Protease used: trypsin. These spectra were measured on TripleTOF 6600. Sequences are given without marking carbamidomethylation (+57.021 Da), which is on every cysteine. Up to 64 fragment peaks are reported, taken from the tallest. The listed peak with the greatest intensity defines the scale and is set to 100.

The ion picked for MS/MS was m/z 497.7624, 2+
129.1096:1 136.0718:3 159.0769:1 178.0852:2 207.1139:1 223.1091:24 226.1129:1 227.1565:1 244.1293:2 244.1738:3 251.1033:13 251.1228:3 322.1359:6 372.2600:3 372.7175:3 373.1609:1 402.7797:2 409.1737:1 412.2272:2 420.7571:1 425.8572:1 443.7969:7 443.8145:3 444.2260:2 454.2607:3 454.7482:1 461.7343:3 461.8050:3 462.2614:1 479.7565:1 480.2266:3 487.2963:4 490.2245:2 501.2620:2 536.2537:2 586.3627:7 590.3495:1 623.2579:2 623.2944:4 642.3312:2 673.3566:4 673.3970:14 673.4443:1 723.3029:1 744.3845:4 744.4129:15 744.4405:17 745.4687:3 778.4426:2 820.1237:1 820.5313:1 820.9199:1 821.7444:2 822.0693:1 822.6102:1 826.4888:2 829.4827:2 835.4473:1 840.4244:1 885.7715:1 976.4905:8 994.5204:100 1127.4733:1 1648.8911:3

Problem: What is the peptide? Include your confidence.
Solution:
1. SYASVDKPK [99%]

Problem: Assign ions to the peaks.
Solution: 994.5204 is p | 223.1091 is a2 | 744.4129 is y7 | 673.3970 is y6 | 251.1033 is b2 | 586.3627 is y5 | 322.1359 is b3 | 487.2963 is y4 | 454.2607 is y8^2 | 244.1738 is y2 | 372.2600 is y3 | 372.7175 is y7^2 | 490.2245 is b5-H2O | 623.2579 is b6 | 409.1737 is b4

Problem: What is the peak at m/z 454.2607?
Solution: The ion y8^2 accounts for m/z 454.2607: the last 8 residues (YASVDKPK), charge 2+.

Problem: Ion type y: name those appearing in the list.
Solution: y2, y3, y4, y5, y6, y7 and y8.